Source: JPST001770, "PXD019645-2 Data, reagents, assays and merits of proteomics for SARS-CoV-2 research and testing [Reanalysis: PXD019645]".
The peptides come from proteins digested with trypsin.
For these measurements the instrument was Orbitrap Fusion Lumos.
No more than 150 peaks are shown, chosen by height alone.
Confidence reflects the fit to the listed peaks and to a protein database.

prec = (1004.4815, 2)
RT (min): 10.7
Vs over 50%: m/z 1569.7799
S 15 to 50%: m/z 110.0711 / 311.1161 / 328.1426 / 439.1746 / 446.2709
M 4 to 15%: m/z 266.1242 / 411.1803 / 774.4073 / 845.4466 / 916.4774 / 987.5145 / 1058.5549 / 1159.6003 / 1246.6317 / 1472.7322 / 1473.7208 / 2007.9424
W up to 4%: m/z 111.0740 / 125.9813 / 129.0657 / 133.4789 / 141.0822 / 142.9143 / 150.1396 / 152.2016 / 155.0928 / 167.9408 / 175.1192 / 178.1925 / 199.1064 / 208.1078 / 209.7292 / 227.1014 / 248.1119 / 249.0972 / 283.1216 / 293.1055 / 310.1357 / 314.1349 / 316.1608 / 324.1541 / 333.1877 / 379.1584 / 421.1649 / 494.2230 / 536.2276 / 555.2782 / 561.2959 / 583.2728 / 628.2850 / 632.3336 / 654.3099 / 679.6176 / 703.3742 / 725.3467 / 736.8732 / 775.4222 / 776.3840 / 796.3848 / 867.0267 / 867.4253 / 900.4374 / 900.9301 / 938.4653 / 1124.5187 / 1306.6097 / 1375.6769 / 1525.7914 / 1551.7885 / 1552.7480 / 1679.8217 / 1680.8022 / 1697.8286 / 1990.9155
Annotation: 175.1192 y(1) +R, 333.1877 y(3) +SA, 446.2709 y(4) +I, 561.2959 y(5) +D, 632.3336 y(6) +A, 703.3742 y(7) +A, 774.4073 y(8) +A, 845.4466 y(9) +A, 916.4774 y(10) +A, 987.5145 y(11) +A, 1058.5549 y(12) +A, 1159.6003 y(13) +T, 1246.6317 y(14) +S, 1375.6769 y(15) +E, 1472.7322 y(16) +P, 736.8732 y(16)++, 1569.7799 y(17) +P, 1697.8286 y(18) +Q, 311.1161 b(2) +(ac)-MH, 439.1746 b(3) +Q, 536.2276 b(4) +P, 316.1608 y(3)-NH3, 1551.7885 y(17)-H2O, 1552.7480 y(17)-NH3, 776.3840 y(17)-H2O++, 1679.8217 y(18)-H2O, 1680.8022 y(18)-NH3, 293.1055 b(2)-H2O, 421.1649 b(3)-H2O, 283.1216 a(2), 411.1803 a(3), 2007.9424 precursor, 199.1064 int PE-CO, 227.1014 int PE, 266.1242 int HQ, 314.1349 int PES, 324.1541 int PPE, 583.2728 int PPESTA, 110.0711 immonium H, 111.0740 immonium H isotope
Peptide: (ac)-MHQPPESTAAAAAAADISAR (prob. 99%)
Molecular formula: C83H134N26O30S; Share of listed intensity explained: 84%; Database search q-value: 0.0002; Observed mass: 2006.948 Da; Order not shown by the fragments: M1-H2, S18-A19